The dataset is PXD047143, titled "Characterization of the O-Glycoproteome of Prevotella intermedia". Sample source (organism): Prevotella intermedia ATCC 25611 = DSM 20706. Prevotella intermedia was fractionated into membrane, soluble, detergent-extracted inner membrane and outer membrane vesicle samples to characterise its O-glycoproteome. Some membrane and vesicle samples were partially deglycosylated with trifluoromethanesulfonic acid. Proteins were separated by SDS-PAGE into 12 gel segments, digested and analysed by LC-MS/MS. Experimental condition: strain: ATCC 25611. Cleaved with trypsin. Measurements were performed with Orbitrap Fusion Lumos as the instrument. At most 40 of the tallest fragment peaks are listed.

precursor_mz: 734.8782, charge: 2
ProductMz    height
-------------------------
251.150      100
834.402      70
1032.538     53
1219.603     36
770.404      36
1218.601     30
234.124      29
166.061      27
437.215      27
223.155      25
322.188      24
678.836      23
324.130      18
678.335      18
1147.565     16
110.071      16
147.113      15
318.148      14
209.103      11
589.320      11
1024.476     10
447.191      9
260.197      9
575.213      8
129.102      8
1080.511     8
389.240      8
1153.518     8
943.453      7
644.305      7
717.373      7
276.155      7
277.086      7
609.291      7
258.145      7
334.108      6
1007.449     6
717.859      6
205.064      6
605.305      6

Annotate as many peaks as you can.
147.11  y(1) +K
276.16  y(2) +E
389.24  y(3) +L
589.32  y(5) +AQ[Deamidated]
717.37  y(6) +Q
1032.54  y(9) +PAF
1147.57  y(10) +D
1218.60  y(11) +A
678.34  y(12)++ +H
251.15  b(2) +LH
322.19  b(3) +A
437.22  b(4) +D
605.31  b(6) +PA
1080.51  b(10)
129.10  y(1)-H2O
258.15  y(2)-H2O
223.16  a(2)
209.10  internal HA
324.13  internal HAD
644.31  internal PAFQAQ[Deamidated]
110.07  Imm-H
678.84  y(12)++ isotope
1219.60  y(11) isotope

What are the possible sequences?
1. LHADPAFQAQ[Deamidated]LEK	95%

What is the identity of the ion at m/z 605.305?
You are looking at b(6) at m/z 605.305, which corresponds to the first 6 residues (LHADPA), charge 1+.

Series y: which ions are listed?
y1, y2, y3, y5, y6, y9, y10, y11 and y12.